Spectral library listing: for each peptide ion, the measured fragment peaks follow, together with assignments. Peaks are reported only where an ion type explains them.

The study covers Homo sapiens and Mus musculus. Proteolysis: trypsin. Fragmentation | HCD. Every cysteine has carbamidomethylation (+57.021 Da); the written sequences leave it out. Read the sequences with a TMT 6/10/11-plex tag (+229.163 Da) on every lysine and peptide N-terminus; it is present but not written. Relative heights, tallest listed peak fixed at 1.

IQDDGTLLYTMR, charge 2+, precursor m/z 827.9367
#1 136.075;0.14 <imm Y>
#2 158.091;0.07 <y1-NH3>
#3 175.119;0.35 <y1>
#4 230.170;1.00 <tag ion>
#5 289.133;0.06 <y2-NH3>
#6 306.158;0.05 <y2>
#7 315.259;0.27 <a1>
#8 343.254;0.31 <b1>
#9 390.181;0.08 <y3-NH3>
#10 407.210;0.06 <y3>
#11 471.315;0.11 <b2>
#12 477.761;0.05 <y8²⁺>
#13 553.243;0.06 <y4-NH3>
#14 570.268;0.05 <y4>
#15 586.337;0.22 <b3>
#16 683.351;0.06 <y5>
#17 701.366;0.27 <b4>
#18 818.932;0.12 <p-H2O²⁺>
#19 841.430;0.07 <b6-H2O>
#20 859.434;0.23 <b6>
#21 954.504;0.52 <y8>
#22 972.516;0.30 <b7>
#23 1069.534;0.25 <y9>
#24 1085.595;0.23 <b8>
#25 1184.565;0.08 <y10>
#26 1248.648;0.05 <b9>
#27 1294.609;0.06 <y11-H2O>
#28 1312.613;0.20 <y11>
Chance of being right: 0.99

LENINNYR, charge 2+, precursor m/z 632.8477
#1 112.086;0.05 <imm R-NH3>
#2 136.075;0.22 <imm Y>
#3 158.092;0.12 <y1-NH3>
#4 175.119;0.56 <y1>
#5 230.170;1.00 <tag ion>
#6 315.259;0.20 <a1>
#7 321.155;0.09 <y2-NH3>
#8 338.181;0.08 <y2>
#9 343.254;0.28 <b1>
#10 435.198;0.08 <y3-NH3>
#11 444.301;0.06 <a2>
#12 452.225;0.05 <y3>
#13 472.296;0.24 <b2>
#14 549.241;0.06 <y4-NH3>
#15 558.344;0.05 <a3>
#16 566.268;0.05 <y4>
#17 586.338;0.47 <b3>
#18 624.333;0.17 <p-NH3²⁺>
#19 671.426;0.13 <a4>
#20 679.353;0.06 <y5>
#21 699.421;0.20 <b4>
#22 776.364;0.06 <y6-NH3>
#23 793.394;0.20 <y6>
#24 813.465;0.22 <b5>
#25 910.483;0.07 <b6-NH3>
#26 922.440;0.22 <y7>
#27 927.505;0.23 <b6>
Chance of being right: 0.99

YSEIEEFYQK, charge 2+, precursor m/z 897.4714
#1 120.081;0.03 <imm F>
#2 136.076;0.03 <imm Y>
#3 217.080;0.02 <internal SE>
#4 230.170;1.00 <tag ion>
#5 243.134;0.03 <internal EI>
#6 365.238;0.11 <a1>
#7 376.275;0.45 <y1>
#8 393.233;0.23 <b1>
#9 452.268;0.04 <a2>
#10 480.266;0.14 <b2>
#11 504.333;0.19 <y2>
#12 581.312;0.12 <a3>
#13 591.295;0.03 <b3-H2O>
#14 609.307;0.40 <b3>
#15 667.397;0.19 <y3>
#16 694.395;0.06 <a4>
#17 722.391;0.19 <b4>
#18 814.464;0.13 <y4>
#19 823.442;0.03 <a5>
#20 851.432;0.20 <b5>
#21 888.960;0.05 <p-NH3²⁺>
#22 943.504;0.16 <y5>
#23 952.476;0.05 <a6>
#24 980.474;0.35 <b6>
#25 1072.550;0.14 <y6>
#26 1099.542;0.07 <a7>
#27 1127.542;0.19 <b7>
#28 1185.626;0.07 <y7>
#29 1290.611;0.09 <b8>
#30 1314.674;0.03 <y8>
#31 1401.698;0.11 <y9>
Chance of being right: 0.99

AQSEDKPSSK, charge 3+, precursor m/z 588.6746
#1 230.170;1.00 <tag ion>
#2 273.212;0.08 <a1>
#3 301.207;0.18 <b1>
#4 376.275;0.20 <y1>
#5 401.272;0.03 <a2>
#6 429.266;0.11 <b2>
#7 463.308;0.07 <y2>
#8 502.828;0.55 <y5²⁺>
#9 550.340;0.07 <y3>
#10 559.316;0.15 <b6²⁺>
#11 560.345;0.05 <y6²⁺>
#12 617.348;0.03 <a4>
#13 645.339;0.05 <b4>
#14 647.392;0.33 <y4>
#15 668.378;0.06 <y8²⁺>
#16 732.404;0.06 <y9²⁺>
#17 760.366;0.45 <b5>
Chance of being right: 0.99

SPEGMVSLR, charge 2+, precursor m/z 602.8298
#1 158.092;0.11 <y1-NH3>
#2 173.128;0.10 <internal SL-CO>
#3 175.119;0.61 <y1>
#4 201.123;0.08 <internal SL>
#5 230.170;1.00 <tag ion>
#6 271.176;0.13 <y2-NH3>
#7 284.123;0.06 <internal PEG>
#8 288.203;0.07 <y2>
#9 289.207;0.26 <a1>
#10 317.202;0.55 <b1>
#11 358.209;0.10 <y3-NH3>
#12 375.234;0.05 <y3>
#13 415.163;0.07 <internal PEGM>
#14 514.228;0.05 <internal PEGMV>
#15 515.303;0.05 <a3>
#16 543.295;0.12 <b3>
#17 593.828;0.14 <p-H2O²⁺>
#18 600.317;0.26 <b4>
#19 662.363;0.30 <y6>
#20 703.360;0.14 <a5>
#21 731.356;0.47 <b5>
#22 791.405;0.08 <y7>
#23 802.428;0.06 <a6>
#24 830.423;0.19 <b6>
#25 871.428;0.05 <y8-NH3>
#26 888.454;0.62 <y8>
#27 899.449;0.10 <b7-H2O>
#28 917.454;0.22 <b7>
Chance of being right: 0.99